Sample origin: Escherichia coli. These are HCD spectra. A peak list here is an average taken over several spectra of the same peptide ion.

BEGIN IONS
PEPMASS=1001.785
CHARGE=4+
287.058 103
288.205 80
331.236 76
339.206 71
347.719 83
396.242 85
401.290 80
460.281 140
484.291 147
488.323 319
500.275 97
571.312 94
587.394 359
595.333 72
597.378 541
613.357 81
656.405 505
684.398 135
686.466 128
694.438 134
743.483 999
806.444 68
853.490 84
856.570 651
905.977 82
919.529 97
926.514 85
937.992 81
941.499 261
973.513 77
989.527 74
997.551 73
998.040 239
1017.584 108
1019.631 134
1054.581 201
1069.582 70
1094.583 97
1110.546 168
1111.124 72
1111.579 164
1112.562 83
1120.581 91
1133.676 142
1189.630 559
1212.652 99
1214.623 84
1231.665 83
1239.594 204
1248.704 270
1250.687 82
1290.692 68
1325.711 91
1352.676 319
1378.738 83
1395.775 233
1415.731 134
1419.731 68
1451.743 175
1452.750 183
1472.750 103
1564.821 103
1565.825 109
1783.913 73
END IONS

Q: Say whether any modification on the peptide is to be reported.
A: No, nothing to report.

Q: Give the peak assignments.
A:
ion	m/z
y(2) +IR	288.205
y(3) +L	401.290
y(4) +S	488.323
y(5) +V	587.394
y(6) +V	686.466
y(7) +G	743.483
y(8) +L	856.570
y(9) +Y	1019.631
y(10) +N	1133.676
y(11) +D	1248.704
y(12) +F	1395.775
y(15) +DSW	1783.913
y(35)^4+	973.513
b(4)	484.291
b(5) +I	597.378
b(6)^2+ +P	347.719
b(7)^2+ +P	396.242
b(9) +PE	1017.584
b(11) +GD	1189.630
b(13) +PE	1415.731
b(14) +G	1472.750
b(17)^2+ +PLQ	905.977
b(18)^2+ +A	941.499
b(19)^2+ +L	998.040
b(20)^2+ +I	1054.581
b(21)^2+ +I	1111.124
b(25)^2+	1378.738
y(13)-NH3	1564.821
b(6)-NH3^2+	339.206
b(19)-NH3^2+	989.527
y(13)-NH3 13C	1565.825

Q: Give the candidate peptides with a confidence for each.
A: LVRDIPPPEGDPEGPLQALIIDSWFDNYLGVVSLIR [99%]